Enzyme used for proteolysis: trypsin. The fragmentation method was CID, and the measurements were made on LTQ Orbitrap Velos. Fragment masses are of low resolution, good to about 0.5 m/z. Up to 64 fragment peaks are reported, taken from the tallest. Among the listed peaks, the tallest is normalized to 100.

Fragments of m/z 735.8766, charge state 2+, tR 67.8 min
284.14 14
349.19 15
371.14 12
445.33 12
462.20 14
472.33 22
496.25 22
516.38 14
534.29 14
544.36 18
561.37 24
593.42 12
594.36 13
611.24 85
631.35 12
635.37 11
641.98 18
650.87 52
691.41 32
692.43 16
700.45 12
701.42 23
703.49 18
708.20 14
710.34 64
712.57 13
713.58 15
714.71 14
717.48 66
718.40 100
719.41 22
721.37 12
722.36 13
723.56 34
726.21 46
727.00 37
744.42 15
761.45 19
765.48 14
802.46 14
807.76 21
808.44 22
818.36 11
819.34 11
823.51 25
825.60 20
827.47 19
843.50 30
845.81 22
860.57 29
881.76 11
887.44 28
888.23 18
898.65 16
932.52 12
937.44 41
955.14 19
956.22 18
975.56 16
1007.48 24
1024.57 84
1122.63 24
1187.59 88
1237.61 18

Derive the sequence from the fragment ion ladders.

Neutral mass 1469.739 Da (precursor m/z 735.8766, 2+).

With water plus a proton (19.018) as the starting point, the y ladder from the C-terminus reads:
y 349.19: +330.17 = a stretch that the mass alone does not identify
y 496.25: +147.06 = F
y 611.24: +114.99 = D
y 710.34: +99.10 = V
y 823.51: +113.17 = L/I
y 937.44: +113.93 = N
y 1024.57: +87.13 = S
y 1187.59: +163.02 = Y
Remaining mass between the last y ion and MH+: 283.16 = tentatively P + W, order unknown

b series read N-terminus first; origin at a proton (1.007):
b 284.14: +283.13 = tentatively P + W, order unknown
b 534.29: +250.15 = tentatively C + F, or C + M(+15.99), or H + L/I, or S + Y, order unknown
b 761.45: +227.16 = tentatively A + R, or K/Q + V, or L/I + N, order unknown
b 860.57: +99.12 = V
b 975.56: +114.99 = D
b 1122.63: +147.07 = F
b 1237.61: +114.98 = D
Interval from the last b ion to the full peptide (MH+ less H2O): 215.13 = tentatively K/Q + S, or N + T, order unknown

Partial sequence: <gap 283.13>YSNLVDFD<gap 215.13>. Read L as L or I.

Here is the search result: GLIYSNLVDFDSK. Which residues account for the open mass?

- GLI: calculated 283.190, observed 283.13
- SK: calculated 215.127, observed 215.13
Peptide mass: 1469.740 Da (calculated).

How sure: 99%
Peaks accounted for: {"b3": 284.14, "y3": 349.19, "y4": 496.25, "b5-H2O": 516.38, "b5": 534.29, "y10 2+ or y5-NH3": 594.36, "y5": 611.24, "b6-NH3": 631.35, "y11 2+": 650.87, "y6": 710.34, "b7-NH3": 744.42, "b7": 761.45, "y7": 823.51, "b8-NH3": 843.50, "b8": 860.57, "y8": 937.44, "b9": 975.56, "y9-NH3": 1007.48, "y9": 1024.57, "b10": 1122.63, "y10": 1187.59, "b11": 1237.61}